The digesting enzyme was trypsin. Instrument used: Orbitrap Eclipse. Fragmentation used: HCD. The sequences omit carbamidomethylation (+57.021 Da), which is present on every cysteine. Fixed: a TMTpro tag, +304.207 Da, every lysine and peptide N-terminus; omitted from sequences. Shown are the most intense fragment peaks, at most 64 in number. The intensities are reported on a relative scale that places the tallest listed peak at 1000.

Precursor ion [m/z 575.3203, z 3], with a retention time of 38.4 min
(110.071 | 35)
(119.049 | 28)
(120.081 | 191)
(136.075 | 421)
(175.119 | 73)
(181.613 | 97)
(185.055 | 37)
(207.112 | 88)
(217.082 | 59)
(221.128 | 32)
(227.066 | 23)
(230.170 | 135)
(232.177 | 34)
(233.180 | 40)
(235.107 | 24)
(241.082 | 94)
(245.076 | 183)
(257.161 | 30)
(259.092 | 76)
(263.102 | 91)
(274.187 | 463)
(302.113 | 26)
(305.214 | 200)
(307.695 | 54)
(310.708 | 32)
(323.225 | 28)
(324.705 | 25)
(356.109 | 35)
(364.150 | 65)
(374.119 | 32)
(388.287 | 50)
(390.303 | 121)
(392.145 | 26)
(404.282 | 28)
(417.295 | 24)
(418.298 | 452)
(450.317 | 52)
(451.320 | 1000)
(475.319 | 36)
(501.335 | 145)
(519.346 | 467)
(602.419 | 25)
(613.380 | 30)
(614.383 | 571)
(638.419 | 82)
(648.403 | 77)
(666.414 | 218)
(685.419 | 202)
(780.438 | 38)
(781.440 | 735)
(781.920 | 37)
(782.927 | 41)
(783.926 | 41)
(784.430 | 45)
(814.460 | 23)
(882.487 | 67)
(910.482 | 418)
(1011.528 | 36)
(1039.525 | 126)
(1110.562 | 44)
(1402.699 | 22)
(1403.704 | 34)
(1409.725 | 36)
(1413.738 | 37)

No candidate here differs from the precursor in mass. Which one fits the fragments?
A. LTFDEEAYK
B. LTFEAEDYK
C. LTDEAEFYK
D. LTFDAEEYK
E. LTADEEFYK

A (LTFDEEAYK).

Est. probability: 99%
Fragment ions:
120.081 immonium F
136.075 immonium Y
207.112 int AY-28
217.082 int DE-28
227.066 int DE-18
235.107 int AY
241.082 int EE-18
245.076 int DE
259.092 int EE
263.102 int FD
305.214 intact tag
307.695 y2(2+)
356.109 int DEE-18
364.150 int TFD
374.119 int DEE
390.303 a1
392.145 int FDE
418.298 b1
451.320 y1
501.335 b2-18
519.346 b2
614.383 y2
638.419 a3
648.403 b3-18
666.414 b3
685.419 y3
781.440 b4
814.460 y4
882.487 a5
910.482 b5
1011.528 a6
1039.525 b6
1110.562 b7